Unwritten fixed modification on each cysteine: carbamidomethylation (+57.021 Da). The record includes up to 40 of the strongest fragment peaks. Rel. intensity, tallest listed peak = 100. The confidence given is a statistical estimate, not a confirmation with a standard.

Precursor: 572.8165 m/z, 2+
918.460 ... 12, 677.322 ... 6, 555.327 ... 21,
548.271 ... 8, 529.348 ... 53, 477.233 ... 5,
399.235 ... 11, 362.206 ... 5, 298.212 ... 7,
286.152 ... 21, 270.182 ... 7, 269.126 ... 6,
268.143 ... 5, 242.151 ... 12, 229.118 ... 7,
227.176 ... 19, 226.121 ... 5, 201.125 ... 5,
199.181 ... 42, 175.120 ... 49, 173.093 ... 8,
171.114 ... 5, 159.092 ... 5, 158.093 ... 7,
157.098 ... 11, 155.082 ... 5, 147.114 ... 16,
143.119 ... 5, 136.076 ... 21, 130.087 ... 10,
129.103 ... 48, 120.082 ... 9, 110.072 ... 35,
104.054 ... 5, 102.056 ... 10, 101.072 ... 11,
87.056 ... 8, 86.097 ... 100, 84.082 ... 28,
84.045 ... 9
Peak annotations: y1 +K 147.11; y3 +NT 362.21; y4 +D 477.23; y5 +A 548.27; y6 +E 677.32; y9 +AAV 918.46; b2 +LI 227.18; b3 +A 298.21; y1-H2O 129.10; y1-NH3 130.09; a2 199.18; AAV internal 242.15; imm. E-H2O 84.05; imm. K-NH3 84.08; imm. L/I 86.10; imm. N 87.06; imm. E 102.06
Possible identities:
- LIAAVEADNTK (confident, 99%)
Mods: none
Theoretical neutral mass: 1143.6136 Da
Bond coverage: 7 of 10
Protein match: Glucosyl-3-phosphoglycerate synthase (gpgS_1, Q1PW43)
Location: 393-403
Measured neutral mass: 1143.618 Da

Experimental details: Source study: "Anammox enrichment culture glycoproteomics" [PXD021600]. The study covers Candidatus Kuenenia stuttgartensis and Candidatus Brocadia sapporoensis. Conditions of this sample: material: enrichment culture biomass. Proteins were cut into peptides with trypsin. Acquired on Q Exactive with HCD.